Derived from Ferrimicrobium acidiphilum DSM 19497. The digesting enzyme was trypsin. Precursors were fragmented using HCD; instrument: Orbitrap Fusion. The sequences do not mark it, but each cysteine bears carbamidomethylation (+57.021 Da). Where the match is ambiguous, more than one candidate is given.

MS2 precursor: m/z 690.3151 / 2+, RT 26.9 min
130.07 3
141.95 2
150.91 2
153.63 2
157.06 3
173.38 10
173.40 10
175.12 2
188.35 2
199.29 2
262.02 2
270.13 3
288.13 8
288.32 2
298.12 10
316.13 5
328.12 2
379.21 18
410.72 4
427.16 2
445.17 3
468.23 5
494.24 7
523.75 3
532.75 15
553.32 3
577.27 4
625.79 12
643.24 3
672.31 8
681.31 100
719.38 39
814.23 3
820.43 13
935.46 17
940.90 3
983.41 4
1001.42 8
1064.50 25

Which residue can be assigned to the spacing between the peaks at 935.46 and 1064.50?
Gap: 129.04 | Match: glutamate (E) | Residue mass: 129.04

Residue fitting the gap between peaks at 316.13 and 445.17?
The gap equals 129.04 and corresponds to glutamate (E), which has a residue mass of 129.04.

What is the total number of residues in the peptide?
The peptide is 11 residues long.

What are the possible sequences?
1) EWEDTPKDFGR [0.99]

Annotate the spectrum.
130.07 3 ?
141.95 2 ?
150.91 2 ?
153.63 2 ?
157.06 3 ?
173.38 10 ?
173.40 10 ?
175.12 2 y1+
188.35 2 ?
199.29 2 ?
262.02 2 ?
270.13 3 ?
288.13 8 a2+
288.32 2 ?
298.12 10 b2-H2O+
316.13 5 b2+
328.12 2 ?
379.21 18 y3+
410.72 4 y7++
427.16 2 b3-H2O+
445.17 3 b3+
468.23 5 y8++
494.24 7 y4+
523.75 3 y9-H2O++
532.75 15 y9++
553.32 3 ?
577.27 4 ?
625.79 12 y10++
643.24 3 b5-H2O+
672.31 8 ?
681.31 100 p-H2O++
719.38 39 y6+
814.23 3 ?
820.43 13 y7+
935.46 17 y8+
940.90 3 ?
983.41 4 b8-H2O+
1001.42 8 b8+
1064.50 25 y9+

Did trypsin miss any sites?
The missed-cleavage count is 1, with no cut after K7.